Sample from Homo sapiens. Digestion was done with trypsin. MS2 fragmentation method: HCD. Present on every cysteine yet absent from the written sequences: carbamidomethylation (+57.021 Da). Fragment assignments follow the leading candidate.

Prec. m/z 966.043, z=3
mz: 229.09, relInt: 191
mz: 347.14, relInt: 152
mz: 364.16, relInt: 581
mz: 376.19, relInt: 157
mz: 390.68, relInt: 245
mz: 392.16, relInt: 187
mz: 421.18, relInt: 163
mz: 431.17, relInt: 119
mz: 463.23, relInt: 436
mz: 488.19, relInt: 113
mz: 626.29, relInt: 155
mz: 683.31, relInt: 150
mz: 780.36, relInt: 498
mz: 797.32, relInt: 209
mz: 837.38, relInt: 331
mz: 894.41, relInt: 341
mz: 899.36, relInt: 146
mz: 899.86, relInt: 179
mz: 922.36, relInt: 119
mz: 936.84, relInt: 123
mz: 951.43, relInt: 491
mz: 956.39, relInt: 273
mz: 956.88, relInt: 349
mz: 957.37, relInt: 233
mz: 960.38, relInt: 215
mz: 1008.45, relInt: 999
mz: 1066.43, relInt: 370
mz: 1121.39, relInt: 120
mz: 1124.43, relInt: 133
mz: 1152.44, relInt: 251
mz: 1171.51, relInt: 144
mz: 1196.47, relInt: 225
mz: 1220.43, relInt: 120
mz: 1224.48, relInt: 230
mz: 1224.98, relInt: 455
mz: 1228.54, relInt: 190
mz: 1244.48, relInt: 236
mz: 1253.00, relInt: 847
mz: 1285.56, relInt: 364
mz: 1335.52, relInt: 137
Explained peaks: y_4 376.19; y_5 463.23; y_6 626.29; y_7 683.31; y_8 780.36; y_8 2+ 390.68; y_9 837.38; y_10 894.41; y_11 951.43; y_12 1008.45; y_13 1171.51; y_14 1228.54; y_15 1285.56; y_18 2+ 797.32; y_20 2+ 899.36; y_21 2+ 956.39; y_23 2+ 1066.43; y_27 2+ 1224.48; y_28 2+ 1253.00; b_4 229.09; b_5 392.16; y_28-NH3 2+ 1244.48; b_6-H2O 431.17; b_7-H2O 488.19; a_5 364.16; parent-NH3 3+ 960.38; y_20 2+ isotope 899.86; y_21 2+ isotope 956.88; y_27 2+ isotope 1224.98
Top hit: GGGGYGGSGDGYNGFGNDGGYGGGGPGYSGGSR and a sodium ion in place of a proton (+21.982 Da), position not fixed by the fragments
Chance of being right: 90%
Source protein: Heterogeneous nuclear ribonucleoprotein A1 (HNRNPA1, P09651)
Location: 233-265